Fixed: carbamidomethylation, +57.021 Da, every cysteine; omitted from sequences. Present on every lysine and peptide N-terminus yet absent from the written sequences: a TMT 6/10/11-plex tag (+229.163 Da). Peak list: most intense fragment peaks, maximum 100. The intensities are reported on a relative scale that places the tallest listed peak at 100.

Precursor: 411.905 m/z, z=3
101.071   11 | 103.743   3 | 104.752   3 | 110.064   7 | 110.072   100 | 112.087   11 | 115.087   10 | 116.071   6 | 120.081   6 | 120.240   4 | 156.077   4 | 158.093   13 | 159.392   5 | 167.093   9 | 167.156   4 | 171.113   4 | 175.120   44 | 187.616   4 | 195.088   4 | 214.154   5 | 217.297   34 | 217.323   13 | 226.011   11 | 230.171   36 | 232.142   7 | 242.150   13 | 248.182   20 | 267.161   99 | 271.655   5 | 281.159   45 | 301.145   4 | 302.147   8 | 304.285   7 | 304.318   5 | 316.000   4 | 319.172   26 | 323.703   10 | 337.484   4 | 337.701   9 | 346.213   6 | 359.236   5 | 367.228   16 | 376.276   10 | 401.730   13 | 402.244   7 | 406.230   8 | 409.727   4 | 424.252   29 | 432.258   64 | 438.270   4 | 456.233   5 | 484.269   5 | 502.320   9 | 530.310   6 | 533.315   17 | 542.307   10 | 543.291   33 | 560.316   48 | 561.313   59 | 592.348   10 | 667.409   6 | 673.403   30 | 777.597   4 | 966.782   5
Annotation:
101.071,Imm-Q
110.072,Imm-H
112.087,Imm-R-NH3
158.093,y_1-NH3+
167.093,int GH-CO
175.120,y_1+
195.088,int GH
214.154,int LQ-CO
230.171,tag ion
232.142,y_2+
242.150,int LQ
271.655,y_5-H2O++
281.159,b_3++
302.147,y_3-NH3+
319.172,y_3+
337.701,b_4++
367.228,b_1+
401.730,b_5++
406.230,precursor-NH3+++
424.252,b_2+
432.258,y_4+
533.315,a_3+
542.307,y_5-H2O+
560.316,y_5+
561.313,b_3+
673.403,y_6+
Candidate: HGHLQISGR
Chance of being right: 99%
PTMs: only the fixed ones | Elemental formula: C50[13C]4H89N18[15N]O14 | Matched intensity: 62% | Observed mass: 1232.693 Da | Residues the ladder does not order: none

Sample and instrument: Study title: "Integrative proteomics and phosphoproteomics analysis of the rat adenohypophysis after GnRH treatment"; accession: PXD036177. The biological material was derived from Rattus norvegicus. The sample: material: adenohypophysis; multiplexed conditions: negative control and GnRH (gonadorelin) treated. Protease for the digest: trypsin. Fragmentation: HCD; instrument: Q Exactive HF.